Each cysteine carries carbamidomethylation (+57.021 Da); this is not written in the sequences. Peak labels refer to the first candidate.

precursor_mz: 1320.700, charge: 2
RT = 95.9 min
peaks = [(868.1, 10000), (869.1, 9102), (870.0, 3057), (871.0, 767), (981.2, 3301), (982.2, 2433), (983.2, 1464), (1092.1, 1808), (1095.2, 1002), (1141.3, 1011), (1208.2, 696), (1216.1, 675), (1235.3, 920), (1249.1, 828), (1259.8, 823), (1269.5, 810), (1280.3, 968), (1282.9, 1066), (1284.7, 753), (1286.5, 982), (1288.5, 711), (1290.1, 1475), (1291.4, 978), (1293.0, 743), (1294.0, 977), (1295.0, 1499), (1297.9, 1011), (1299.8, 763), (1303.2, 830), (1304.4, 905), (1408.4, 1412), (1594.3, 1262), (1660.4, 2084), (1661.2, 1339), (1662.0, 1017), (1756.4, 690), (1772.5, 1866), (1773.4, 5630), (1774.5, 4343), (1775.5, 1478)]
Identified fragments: -
Peptide call: not identified
Measured neutral mass: 2639.385 Da

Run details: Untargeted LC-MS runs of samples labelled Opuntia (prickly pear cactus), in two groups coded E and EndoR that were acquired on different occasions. The proteins were cleaved with trypsin. MS/MS fragmentation: CID. Fragments were measured at unit resolution, so match them within 0.5 m/z.